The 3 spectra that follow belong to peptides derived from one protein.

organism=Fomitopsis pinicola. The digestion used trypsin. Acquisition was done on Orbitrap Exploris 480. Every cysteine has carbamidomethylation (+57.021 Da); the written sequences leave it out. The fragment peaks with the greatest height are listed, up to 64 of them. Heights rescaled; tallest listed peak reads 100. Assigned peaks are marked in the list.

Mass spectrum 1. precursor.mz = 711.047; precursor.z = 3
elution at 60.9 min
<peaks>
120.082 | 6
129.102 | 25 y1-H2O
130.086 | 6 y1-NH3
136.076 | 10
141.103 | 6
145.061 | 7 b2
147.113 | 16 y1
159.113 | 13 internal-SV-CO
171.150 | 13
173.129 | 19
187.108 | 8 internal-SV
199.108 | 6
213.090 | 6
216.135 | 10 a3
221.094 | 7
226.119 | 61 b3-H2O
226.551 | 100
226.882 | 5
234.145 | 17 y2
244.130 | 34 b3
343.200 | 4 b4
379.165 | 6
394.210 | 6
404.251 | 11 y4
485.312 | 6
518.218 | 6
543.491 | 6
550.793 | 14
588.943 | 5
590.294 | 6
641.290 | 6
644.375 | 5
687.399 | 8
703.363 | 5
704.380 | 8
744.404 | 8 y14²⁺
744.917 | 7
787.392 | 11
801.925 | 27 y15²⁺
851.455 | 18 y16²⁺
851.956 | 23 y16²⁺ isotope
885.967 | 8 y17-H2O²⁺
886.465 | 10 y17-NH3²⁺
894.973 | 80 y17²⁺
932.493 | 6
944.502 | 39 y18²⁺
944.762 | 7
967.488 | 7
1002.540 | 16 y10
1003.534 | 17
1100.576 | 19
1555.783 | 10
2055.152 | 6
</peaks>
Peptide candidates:
1. GSVVSVDDTIRPGTTLEGLSK - 0.99

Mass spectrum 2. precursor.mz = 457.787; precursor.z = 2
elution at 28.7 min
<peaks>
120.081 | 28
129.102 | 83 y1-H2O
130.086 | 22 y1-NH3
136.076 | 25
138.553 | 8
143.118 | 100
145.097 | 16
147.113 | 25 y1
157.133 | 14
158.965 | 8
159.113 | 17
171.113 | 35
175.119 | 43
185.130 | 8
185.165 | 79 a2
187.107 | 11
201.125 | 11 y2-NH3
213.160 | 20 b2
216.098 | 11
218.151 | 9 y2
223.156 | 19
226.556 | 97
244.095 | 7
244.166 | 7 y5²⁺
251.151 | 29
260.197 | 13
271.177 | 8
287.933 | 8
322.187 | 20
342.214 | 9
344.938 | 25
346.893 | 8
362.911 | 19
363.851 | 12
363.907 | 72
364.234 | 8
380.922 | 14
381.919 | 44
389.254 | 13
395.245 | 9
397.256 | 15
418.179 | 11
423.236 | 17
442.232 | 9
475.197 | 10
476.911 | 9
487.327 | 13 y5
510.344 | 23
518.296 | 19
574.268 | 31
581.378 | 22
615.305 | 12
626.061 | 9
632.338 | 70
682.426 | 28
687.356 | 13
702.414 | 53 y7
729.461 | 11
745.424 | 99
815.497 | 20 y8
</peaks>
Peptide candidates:
1. VLSQVGLAK - 0.95
Probably mixed in: AVINETLR [z=2] - b2 171.11, y1 175.12, y3 389.25, y4 518.30, y5 632.34, y6 745.42

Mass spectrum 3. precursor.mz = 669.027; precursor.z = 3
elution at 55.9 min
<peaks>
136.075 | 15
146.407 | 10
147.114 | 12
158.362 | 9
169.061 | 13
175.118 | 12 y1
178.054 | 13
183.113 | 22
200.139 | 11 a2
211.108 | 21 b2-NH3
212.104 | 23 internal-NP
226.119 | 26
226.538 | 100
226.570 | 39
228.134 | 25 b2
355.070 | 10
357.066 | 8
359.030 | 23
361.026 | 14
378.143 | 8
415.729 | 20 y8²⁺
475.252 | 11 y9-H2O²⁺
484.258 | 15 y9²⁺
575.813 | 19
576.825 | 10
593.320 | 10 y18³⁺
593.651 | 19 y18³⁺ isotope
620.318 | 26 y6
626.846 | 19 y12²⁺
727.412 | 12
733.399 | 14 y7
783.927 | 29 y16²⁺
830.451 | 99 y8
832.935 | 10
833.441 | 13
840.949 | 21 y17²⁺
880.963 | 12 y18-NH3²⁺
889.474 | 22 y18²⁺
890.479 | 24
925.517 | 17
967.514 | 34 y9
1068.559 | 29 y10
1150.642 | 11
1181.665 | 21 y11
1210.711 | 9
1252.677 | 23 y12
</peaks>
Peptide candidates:
1. INPNGGSIALTHPLGMTGVR - 0.99

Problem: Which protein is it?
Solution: 3-ketoacyl-CoA thiolase (FOMPIDRAFT_1028059, S8EJ84, Fomitopsis schrenkii).

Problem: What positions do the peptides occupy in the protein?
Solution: GSVVSVDDTIRPGTTLEGLSK (209-229), VLSQVGLAK (300-308), INPNGGSIALTHPLGMTGVR (338-357).

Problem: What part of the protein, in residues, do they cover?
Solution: 50 of 395 residues (13%).